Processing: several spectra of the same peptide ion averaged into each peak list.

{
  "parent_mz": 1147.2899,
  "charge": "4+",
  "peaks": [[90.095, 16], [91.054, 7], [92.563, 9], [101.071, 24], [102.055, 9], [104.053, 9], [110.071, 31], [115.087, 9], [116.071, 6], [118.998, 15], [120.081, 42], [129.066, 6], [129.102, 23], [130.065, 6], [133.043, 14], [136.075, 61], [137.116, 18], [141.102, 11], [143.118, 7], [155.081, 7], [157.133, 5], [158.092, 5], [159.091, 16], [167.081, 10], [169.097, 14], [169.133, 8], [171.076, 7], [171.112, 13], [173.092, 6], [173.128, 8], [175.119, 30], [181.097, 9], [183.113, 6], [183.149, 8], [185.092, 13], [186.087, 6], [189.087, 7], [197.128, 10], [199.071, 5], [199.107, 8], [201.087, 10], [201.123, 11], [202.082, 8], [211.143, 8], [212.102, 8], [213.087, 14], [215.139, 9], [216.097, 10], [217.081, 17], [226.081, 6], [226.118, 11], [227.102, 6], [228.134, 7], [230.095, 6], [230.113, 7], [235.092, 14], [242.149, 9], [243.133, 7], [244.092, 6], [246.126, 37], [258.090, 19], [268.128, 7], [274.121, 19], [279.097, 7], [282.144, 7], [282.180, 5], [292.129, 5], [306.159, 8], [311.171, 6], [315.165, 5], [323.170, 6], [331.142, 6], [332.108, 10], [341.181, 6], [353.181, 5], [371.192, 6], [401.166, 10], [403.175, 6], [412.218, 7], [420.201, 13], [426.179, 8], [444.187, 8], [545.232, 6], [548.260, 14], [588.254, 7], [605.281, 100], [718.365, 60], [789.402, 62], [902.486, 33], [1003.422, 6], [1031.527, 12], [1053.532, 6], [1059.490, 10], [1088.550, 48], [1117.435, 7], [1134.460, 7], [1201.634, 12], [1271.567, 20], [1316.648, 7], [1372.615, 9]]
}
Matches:
  SNQNTCINQMPC(+57.02)VSLGEPVERGDVLADGPSTDLGELALGQNMR, probability 0.90
Modified residues: carbamidomethylation on C12 | Chemical formula: C187H309N57O69S4 | Theoretical neutral mass: 4585.1305 Da | Source protein: DNA-directed RNA polymerase subunit beta (rpoB, P0A8V2) | Position in protein: 759-801 | Protein's organism: Escherichia coli
Fragment assignments: 175.119: y1 | 306.159: y2 | 420.201: y3 | 548.260: y4 | 605.281: y5 | 718.365: y6 | 789.402: y7 | 902.486: y8 | 1031.527: y9 | 1088.550: y10 | 1201.634: y11 | 202.082: b2 | 444.187: b4 | 545.232: b5 | 1003.422: b9 | 1134.460: b10 | 158.092: y1-NH3 | 403.175: y3-NH3 | 588.254: y5-NH3 | 1117.435: b10-NH3 | 242.149: internal ALG | 244.092: internal ADG | 331.142: internal CIN | 371.192: internal GELA | 401.166: internal PSTD | 101.071: imm(Q) | 102.055: imm(E) | 104.053: imm(M) | 133.043: imm(C(cam))

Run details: The sample was sourced from Escherichia coli. Peptide fragmentation: HCD.